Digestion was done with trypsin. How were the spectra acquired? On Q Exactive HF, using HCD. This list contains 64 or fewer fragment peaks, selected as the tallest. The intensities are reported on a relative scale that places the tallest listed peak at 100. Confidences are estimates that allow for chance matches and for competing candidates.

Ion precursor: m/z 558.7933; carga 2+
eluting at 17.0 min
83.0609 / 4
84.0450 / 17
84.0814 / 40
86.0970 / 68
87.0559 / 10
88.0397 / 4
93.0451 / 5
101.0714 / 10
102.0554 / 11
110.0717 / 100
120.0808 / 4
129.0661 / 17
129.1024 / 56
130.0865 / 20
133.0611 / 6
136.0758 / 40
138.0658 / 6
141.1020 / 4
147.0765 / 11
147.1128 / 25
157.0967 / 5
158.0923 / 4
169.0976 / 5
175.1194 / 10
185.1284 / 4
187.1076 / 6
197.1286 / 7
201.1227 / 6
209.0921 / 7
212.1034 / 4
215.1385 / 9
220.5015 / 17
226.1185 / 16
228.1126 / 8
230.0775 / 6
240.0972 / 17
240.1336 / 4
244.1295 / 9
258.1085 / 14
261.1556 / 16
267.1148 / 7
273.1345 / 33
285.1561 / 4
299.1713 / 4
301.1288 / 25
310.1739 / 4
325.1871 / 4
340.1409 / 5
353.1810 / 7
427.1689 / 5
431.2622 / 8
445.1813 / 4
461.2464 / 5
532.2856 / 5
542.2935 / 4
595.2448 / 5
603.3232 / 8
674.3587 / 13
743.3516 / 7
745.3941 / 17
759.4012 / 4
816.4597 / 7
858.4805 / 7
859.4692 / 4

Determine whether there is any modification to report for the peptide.
The answer is no.

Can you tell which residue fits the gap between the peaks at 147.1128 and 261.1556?
The gap amounts to 114.0428; the matching residue is asparagine (N) at residue mass 114.0429.

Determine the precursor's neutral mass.
Using (m/z − 1.00728) × 2, the mass is 1115.572 Da.

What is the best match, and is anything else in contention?
HYGSLQGLNK
Confidence: firm, 99%

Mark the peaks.
mz,ion
110.0717,H immonium
86.0970,L/I immonium
129.1024,y1-H2O
136.0758,Y immonium
84.0814,K-NH3 immonium
273.1345,a2
301.1288,b2
147.1128,y1
130.0865,y1-NH3
84.0450,Q-NH3 immonium
261.1556,y2
87.0559,N immonium
101.0714,Q immonium
244.1295,y2-NH3
431.2622,y4
743.3516,b7
816.4597,y8
201.1227,internal SL
427.1689,b4-H2O
340.1409,b3-H2O
299.1713,internal LQG
285.1561,internal GLN
542.2935,y5-NH3
445.1813,b4